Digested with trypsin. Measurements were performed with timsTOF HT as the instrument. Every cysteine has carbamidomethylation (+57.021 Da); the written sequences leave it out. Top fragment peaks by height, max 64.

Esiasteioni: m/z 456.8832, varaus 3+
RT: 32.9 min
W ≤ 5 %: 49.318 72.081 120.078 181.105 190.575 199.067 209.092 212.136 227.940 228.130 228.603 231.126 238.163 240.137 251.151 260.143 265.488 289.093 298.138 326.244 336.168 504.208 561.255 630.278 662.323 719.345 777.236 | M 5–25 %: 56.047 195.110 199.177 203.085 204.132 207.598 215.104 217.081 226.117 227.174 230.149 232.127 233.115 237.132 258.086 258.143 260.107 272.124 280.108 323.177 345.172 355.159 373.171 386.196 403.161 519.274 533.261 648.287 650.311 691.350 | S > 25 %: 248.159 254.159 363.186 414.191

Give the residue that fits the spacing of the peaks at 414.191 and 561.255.
The residue matching the gap of 147.064 is phenylalanine (F), residue mass 147.068.

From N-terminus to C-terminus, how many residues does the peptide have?
Residues: 12.

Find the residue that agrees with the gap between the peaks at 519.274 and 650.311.
Peak-to-peak difference 131.037; matches methionine (M), residue mass 131.040.

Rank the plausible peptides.
RPCFSAMGVDTK
Confidence: 0.99
Lower-ranked matches: none

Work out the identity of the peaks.
72.08 imm(V), 120.08 imm(F), 203.09 AM internal, 207.60 b3++, 217.08 DT internal, 230.15 y2-H2O, 237.13 b2-NH3, 248.16 y2, 254.16 b2, 260.11 AMG internal, 260.14 y5++, 272.12 b4-H2O++, 345.17 y3-H2O, 363.19 y3, 373.17 GVDT internal, 386.20 a3, 403.16 MGVD internal, 414.19 b3, 519.27 y5, 533.26 a4, 561.26 b4, 630.28 b5-H2O, 648.29 b5, 650.31 y6